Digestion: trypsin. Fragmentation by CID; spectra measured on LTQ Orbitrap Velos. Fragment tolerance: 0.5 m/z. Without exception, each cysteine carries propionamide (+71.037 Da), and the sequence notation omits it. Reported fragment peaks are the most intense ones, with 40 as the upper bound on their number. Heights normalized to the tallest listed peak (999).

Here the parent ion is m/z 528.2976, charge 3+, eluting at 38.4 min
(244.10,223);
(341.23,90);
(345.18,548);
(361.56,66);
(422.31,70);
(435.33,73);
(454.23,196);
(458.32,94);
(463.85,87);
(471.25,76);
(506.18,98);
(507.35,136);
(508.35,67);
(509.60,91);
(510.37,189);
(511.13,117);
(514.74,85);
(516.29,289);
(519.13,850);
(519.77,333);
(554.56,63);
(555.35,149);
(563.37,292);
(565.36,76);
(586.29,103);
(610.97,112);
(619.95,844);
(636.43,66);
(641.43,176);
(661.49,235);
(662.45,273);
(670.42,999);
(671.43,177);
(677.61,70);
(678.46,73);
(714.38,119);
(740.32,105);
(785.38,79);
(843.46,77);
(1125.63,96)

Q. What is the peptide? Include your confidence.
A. {"IQVLTGQEQQLTPK": "very high, 99%"}

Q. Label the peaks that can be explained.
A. 670.42 b12^2, 619.95 b11^2, 345.18 y3, 563.37 b10^2, 662.45 y12-H2O^2, 661.49 b12-H2O^2, 244.10 y2, 454.23 b4, 555.35 b5, 714.38 y6, 610.97 b11-H2O^2, 740.32 b7, 586.29 y5, 1125.63 b10, 458.32 y4, 341.23 b3, 514.74 y9^2, 843.46 y7, 565.36 y10^2, 435.33 b8^2, 422.31 y7^2, 361.56 b7-H2O^2

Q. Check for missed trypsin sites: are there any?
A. None were missed.

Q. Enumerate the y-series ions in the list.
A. y2, y3, y4, y5, y6, y7, y9 and y10.